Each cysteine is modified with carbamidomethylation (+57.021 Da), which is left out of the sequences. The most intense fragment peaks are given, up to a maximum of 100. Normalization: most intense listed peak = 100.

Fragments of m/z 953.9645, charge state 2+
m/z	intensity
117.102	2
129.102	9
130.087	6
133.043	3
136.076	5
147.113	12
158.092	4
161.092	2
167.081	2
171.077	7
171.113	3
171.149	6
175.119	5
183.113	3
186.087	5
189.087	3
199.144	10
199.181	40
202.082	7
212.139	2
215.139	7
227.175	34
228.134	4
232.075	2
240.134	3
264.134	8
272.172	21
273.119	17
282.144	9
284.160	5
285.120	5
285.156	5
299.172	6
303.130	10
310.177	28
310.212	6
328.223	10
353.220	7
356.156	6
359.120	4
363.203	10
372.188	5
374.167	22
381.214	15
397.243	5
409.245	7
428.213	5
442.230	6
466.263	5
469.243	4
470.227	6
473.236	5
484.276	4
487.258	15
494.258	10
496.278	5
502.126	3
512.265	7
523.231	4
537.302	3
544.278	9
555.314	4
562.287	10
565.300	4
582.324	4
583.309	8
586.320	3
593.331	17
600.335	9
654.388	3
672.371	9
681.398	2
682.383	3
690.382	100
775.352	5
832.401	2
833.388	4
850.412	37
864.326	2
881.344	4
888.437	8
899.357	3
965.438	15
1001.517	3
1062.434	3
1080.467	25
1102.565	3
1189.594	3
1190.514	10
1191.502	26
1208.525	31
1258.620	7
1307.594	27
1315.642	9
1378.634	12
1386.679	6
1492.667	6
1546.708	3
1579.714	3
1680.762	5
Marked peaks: {"147.11": "y_1 +K", "310.18": "y_2 +Y", "409.25": "y_3 +V", "496.28": "y_4 +S", "593.33": "y_5 +P", "690.38": "y_6 +P", "850.41": "y_7 +C", "965.44": "y_8 +D", "1080.47": "y_9 +D", "1208.53": "y_10 +Q", "1307.59": "y_11 +V", "1378.63": "y_12 +A", "1492.67": "y_13 +N", "1579.71": "y_14 +S", "1680.76": "y_15 +T", "227.18": "b_2 +LL", "328.22": "b_3 +T", "600.34": "b_6 +SNA", "129.10": "y_1-H2O", "130.09": "y_1-NH3", "672.37": "y_6-H2O", "832.40": "y_7-H2O", "833.39": "y_7-NH3", "1190.51": "y_10-H2O", "1191.50": "y_10-NH3", "310.21": "b_3-H2O", "397.24": "b_4-H2O", "582.32": "b_6-H2O", "583.31": "b_6-NH3", "681.40": "b_7-H2O", "682.38": "b_7-NH3", "199.18": "a_2", "158.09": "int NA-CO", "161.09": "int TS-CO", "171.08": "int TS-H2O", "171.11": "int AV", "186.09": "int NA", "189.09": "int TS", "202.08": "int SN", "215.14": "int LT", "228.13": "int VQ", "264.13": "int PPS-H2O", "273.12": "int SNA", "282.14": "int PPS", "284.16": "int PSV", "285.12": "int TSN-H2O", "285.16": "int NAV", "299.17": "int AVQ", "303.13": "int TSN", "359.12": "int QDD", "372.19": "int SNAV", "374.17": "int TSNA", "381.21": "int PPSV", "544.28": "int PPSVY", "133.04": "imm. C(cam)", "136.08": "imm. Y"}
Leading candidate: LLTSNAVQDDCPPSVYK 99%
Modified residues: only the fixed ones
Monoisotopic mass: 1905.9142 Da
Matched intensity: 74%
Measured neutral mass: 1905.914 Da

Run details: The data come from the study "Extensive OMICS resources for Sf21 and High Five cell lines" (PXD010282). Species in the dataset: Spodoptera frugiperda and Trichoplusia ni. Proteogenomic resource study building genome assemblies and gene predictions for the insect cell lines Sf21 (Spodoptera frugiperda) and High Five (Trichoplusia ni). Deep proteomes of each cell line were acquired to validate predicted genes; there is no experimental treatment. The sample: strain: Sf21; material: cells; extract: tryptic peptides, high pH reversed-phase prefractionated; method: MaxQuant Andromeda peak list, HCD FTMS. The proteins were cleaved with trypsin. Peaks come from MaxQuant's processed lists, in which most multiply charged fragments are given as 1+.